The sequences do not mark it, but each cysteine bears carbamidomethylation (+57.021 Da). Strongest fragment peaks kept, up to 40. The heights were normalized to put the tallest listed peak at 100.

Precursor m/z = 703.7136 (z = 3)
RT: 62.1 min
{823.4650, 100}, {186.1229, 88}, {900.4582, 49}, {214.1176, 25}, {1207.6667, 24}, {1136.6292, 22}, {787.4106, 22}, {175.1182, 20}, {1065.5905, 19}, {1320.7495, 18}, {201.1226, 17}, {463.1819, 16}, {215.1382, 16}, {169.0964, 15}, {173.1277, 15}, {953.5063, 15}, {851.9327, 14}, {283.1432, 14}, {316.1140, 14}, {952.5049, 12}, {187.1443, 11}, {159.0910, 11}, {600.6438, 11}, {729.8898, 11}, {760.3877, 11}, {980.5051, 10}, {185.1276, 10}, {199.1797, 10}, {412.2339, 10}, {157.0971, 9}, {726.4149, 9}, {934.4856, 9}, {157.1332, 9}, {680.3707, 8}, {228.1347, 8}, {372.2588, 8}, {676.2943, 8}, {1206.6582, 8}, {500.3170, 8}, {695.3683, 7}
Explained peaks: 823.4650: y7, 186.1229: a2, 214.1176: b2, 1207.6667: y11, 1136.6292: y10, 1065.5905: y9, 1320.7495: y12, 463.1819: internal FDEA, 953.5063: y8 isotope, 316.1140: internal DEA, 952.5049: y8, 185.1276: internal AI, 412.2339: y7++, 726.4149: y6, 157.1332: internal AI-CO, 372.2588: y3, 676.2943: b6, 500.3170: y4
Plausible peptides:
- NVFDEAILAALEPPEQPKK (confidence 0.99)
Formula: C96H153N23O30
Calculated monoisotopic mass: 2108.1154 Da
Precursor mass error: +1.7 ppm
Bond coverage: 11 of 18
Observed mass: 2108.119 Da
Residues the ladder does not order: N1-V2, F3-A6, P14-E15, P17-K19

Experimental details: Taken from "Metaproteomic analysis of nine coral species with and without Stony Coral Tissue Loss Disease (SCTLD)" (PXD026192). Conditions of this sample: organism: Meandrina meandrites; material: coral nubbin (tissue with skeleton). Proteins were digested with trypsin. Mass spectrometer: Orbitrap Fusion Lumos.